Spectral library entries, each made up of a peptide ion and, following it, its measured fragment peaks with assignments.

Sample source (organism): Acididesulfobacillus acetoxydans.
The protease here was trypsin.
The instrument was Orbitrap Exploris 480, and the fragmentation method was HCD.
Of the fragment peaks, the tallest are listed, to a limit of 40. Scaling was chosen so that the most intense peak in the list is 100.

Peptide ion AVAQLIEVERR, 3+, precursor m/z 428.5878
129.103	4	?
141.103	2	?
143.119	48	a2
169.098	4	?
171.114	16	b2
175.120	9	y1
183.078	2	?
199.182	2	?
200.104	12	int AQ
211.146	2	?
272.174	3	?
280.170	2	y4^2
313.186	4	int AQL
314.194	2	y2-17
331.221	7	y2
342.205	2	int IEV
371.716	23	?
401.235	6	y6^2
457.777	16	y7^2
503.299	3	?
512.800	5	y8-18^2
513.293	9	y8-17^2
521.807	14	y8^2
539.805	4	?
542.306	2	y4-17
557.325	100	y9^2
574.334	8	?
606.861	6	y10^2
627.378	4	?
645.372	12	?
671.349	5	y5-17
688.379	3	y5
699.448	2	?
742.426	7	?
784.434	4	y6-17
801.470	3	?
897.524	4	y7-17
914.548	2	y7
939.532	2	?
957.546	2	?
Conf.: 99%

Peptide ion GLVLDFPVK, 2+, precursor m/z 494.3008
110.072	8	?
120.081	48	Imm-F
127.100	5	?
129.103	22	y1-18
136.077	9	?
143.119	93	a2
147.114	10	y1
158.975	5	?
159.093	8	?
169.135	6	int PV-28
171.113	50	b2
175.121	12	?
185.166	23	int LV-28
197.129	6	int PV
213.160	11	int LV
225.164	7	?
233.166	6	?
270.184	20	b3
328.188	10	int VLD
343.236	79	y3
348.396	5	?
459.233	7	?
487.798	6	?
490.304	52	y4
546.310	6	?
553.357	9	?
605.331	60	y5
610.353	6	?
718.417	100	y6
816.008	6	?
817.490	53	y7
862.553	9	?
Conf.: 99%

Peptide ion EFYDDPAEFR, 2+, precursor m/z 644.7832
110.072	20	?
120.081	27	Imm-F
129.103	77	?
130.087	18	?
136.076	40	Imm-Y
147.114	42	?
249.125	17	a2
260.199	18	?
267.111	9	?
276.172	11	?
285.137	15	?
322.189	8	y2
395.221	8	?
407.266	17	?
413.232	14	?
441.748	18	?
507.295	100	?
515.284	27	?
535.332	11	?
542.276	9	?
580.830	29	?
607.327	9	?
619.323	53	y5
635.876	12	?
636.363	14	?
641.343	10	?
648.413	18	?
734.346	10	y6
747.481	24	?
754.404	24	?
849.376	17	y7
867.481	9	?
876.523	54	?
882.486	19	?
1012.437	17	y8
1013.595	44	?
1014.582	20	?
1029.560	28	?
1142.646	16	?
1160.647	25	?
Conf.: 99%

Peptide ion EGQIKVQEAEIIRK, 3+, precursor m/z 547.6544
101.071	22	Imm-Q
102.056	54	a1
110.072	39	?
120.081	100	?
129.103	80	y1-18
147.113	26	y1
157.134	25	?
175.120	84	?
191.119	54	?
209.104	37	?
219.113	55	?
280.141	21	?
297.121	46	b3-18
317.677	37	?
326.680	25	?
347.686	22	?
376.215	26	?
416.299	29	y3
438.222	32	?
519.749	20	?
529.388	44	y4
531.294	37	?
541.652	47	prec-18^3
541.977	28	prec-17^3
588.283	39	?
607.369	23	y10^2
658.430	61	y5
681.328	39	?
687.377	38	?
688.375	76	?
689.377	80	?
691.337	24	?
716.845	50	?
717.342	63	?
729.464	34	y6
790.396	21	?
858.506	25	y7
874.434	21	?
875.443	45	?
946.491	23	?
Conf.: 99%

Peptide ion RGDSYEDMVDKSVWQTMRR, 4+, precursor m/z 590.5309
102.056	17	Imm-E
104.053	39	Imm-M
120.082	16	?
129.103	34	?
136.077	33	Imm-Y
173.130	10	?
175.121	17	y1
201.125	15	?
300.195	13	?
416.193	19	b4
512.933	23	y12^3
532.282	39	y8^2
551.275	16	y13^3
573.291	15	?
579.255	31	b5
586.282	13	prec-17^4
586.530	22	prec-17^4+i
596.329	53	y9^2
597.323	10	?
622.815	18	?
645.327	16	y10-17^2
653.841	100	y10^2
679.360	39	?
694.873	10	y11-17^2
703.375	57	y11^2
708.305	16	b6
709.296	10	?
735.890	27	?
736.409	19	?
746.425	10	?
765.033	12	?
768.899	19	y12^2
785.442	17	?
823.328	87	b7
826.413	36	y13^2
827.406	9	?
891.435	11	?
921.519	15	?
954.342	27	?
955.373	15	?
Conf.: 99%